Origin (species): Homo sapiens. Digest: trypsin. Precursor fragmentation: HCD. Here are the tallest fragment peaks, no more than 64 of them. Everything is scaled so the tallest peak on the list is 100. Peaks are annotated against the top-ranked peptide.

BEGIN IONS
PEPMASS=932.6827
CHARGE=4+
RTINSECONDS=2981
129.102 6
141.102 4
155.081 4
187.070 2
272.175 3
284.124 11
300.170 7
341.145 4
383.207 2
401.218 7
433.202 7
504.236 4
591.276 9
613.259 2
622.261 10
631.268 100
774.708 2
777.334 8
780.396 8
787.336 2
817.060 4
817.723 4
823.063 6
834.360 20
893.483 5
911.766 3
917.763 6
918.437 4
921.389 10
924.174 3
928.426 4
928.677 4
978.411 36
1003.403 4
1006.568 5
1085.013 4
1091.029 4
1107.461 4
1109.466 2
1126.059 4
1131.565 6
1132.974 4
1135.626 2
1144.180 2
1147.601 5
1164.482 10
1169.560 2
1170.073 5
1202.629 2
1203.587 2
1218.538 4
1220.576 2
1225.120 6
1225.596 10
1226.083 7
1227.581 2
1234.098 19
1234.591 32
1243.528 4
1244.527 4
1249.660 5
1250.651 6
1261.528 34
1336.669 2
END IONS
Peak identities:
129.102 → y1-H2O
155.081 → int. PG
187.070 → int. GE
272.175 → a2
284.124 → int. EPG
300.170 → b2
341.145 → int. PGEG
383.207 → b3-H2O
401.218 → b3
433.202 → y5
504.236 → y6
591.276 → y7
622.261 → y15-H2O(2+)
631.268 → y15(2+)
777.334 → y9
780.396 → b6
823.063 → b21(3+)
834.360 → y10
893.483 → b7
921.389 → y11
928.426 → precursor-NH3(4+)
928.677 → precursor-NH3(4+) isotope
978.411 → y12
1006.568 → b8
1107.461 → y13
1126.059 → b19(2+)
1164.482 → y14
1169.560 → b20(2+)
1225.596 → b21-NH3(2+)
1234.098 → b21(2+)
1234.591 → b21(2+) isotope
1243.528 → y15-H2O
1244.527 → y15-H2O isotope
1249.660 → b10
1261.528 → y15
1336.669 → b11
Hits:
- LWTIHELLQDSKPDKDMEASEPGEGSGGESAGGGDK | 0.99
Formula: C156H243N43O61S; Theoretical neutral mass: 3726.6955 Da; Precursor mass error: +1.7 ppm; Matched intensity: 80%; Bond coverage: 19 of 35; Protein match: Coiled-coil domain-containing protein 107 (CCDC107, Q8WV48); Residues: 153-188; Species: Homo sapiens; Neutral mass: 3726.702 Da; Residues the ladder does not order: L1-W2, I4-E6, Q9-D10, K12-A19, G28-E29, G32-K36